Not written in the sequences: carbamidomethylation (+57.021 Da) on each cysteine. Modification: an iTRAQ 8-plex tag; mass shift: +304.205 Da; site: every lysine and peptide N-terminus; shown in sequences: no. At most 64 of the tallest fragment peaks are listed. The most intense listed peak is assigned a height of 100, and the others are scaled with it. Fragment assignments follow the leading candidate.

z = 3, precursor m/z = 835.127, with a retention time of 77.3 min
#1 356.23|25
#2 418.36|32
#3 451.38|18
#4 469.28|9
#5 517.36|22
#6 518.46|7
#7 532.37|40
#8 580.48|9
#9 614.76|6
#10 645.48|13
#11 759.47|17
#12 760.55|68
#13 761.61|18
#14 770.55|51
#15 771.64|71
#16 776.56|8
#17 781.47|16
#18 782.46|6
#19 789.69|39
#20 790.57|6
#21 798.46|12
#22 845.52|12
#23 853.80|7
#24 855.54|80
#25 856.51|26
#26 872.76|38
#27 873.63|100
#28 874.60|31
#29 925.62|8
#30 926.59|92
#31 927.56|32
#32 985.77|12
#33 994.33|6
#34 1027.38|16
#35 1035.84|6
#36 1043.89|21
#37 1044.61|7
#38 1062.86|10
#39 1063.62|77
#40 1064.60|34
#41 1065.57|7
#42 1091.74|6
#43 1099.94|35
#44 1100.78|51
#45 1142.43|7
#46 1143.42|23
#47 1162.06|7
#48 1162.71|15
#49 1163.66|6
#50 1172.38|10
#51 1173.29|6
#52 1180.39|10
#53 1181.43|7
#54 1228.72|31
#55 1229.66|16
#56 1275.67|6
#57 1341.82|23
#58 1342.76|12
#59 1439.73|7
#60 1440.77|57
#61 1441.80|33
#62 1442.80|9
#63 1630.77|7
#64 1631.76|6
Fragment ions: y1 = 451.38 | y2 = 580.48 | y3 = 798.46 | y4 = 855.54 | y5 = 926.59 | y6 = 1063.62 | y6^2 = 532.37 | y7 = 1162.71 | y8 = 1275.67 | y9^3 = 469.28 | y11 = 1630.77 | y12^2 = 872.76 | y14^2 = 994.33 | y15^2 = 1043.89 | b1 = 418.36 | b2 = 517.36 | b3 = 645.48 | b4 = 760.55 | b5 = 873.63 | b8 = 1228.72 | b9 = 1341.82 | b10 = 1440.77 | b11^2 = 789.69 | b13^2 = 853.80 | b15^2 = 1027.38 | y3-17 = 781.47 | b2 13C = 518.46 | b4 13C = 761.61 | y3-17 13C = 782.46 | y4 13C = 856.51 | b5 13C = 874.60 | y5 13C = 927.56 | y6 13C = 1064.60 | y7 13C = 1163.66 | b8 13C = 1229.66 | b9 13C = 1342.76 | b10 13C = 1441.80 | y11 13C = 1631.76
Leading candidate: LVQDLPEELVHAGW[Dioxidation]EK
Certainty: probable, 90%
Explained intensity: 72%
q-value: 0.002
From protein: mRNA (2'-O-methyladenosine-N(6)-)-methyltransferase (Pcif1, A6JXC6)
Residues the ladder does not order: P6-E7

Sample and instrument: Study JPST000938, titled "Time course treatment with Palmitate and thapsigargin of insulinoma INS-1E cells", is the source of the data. The material is from Rattus rattus. Experimental condition: material: INS-1E insulinoma cells; strain: INS-1E. The digest was prepared with trypsin. Instrument: LTQ Orbitrap Velos; fragmentation: CID. Low-resolution MS/MS; allow 0.5 m/z on fragment masses.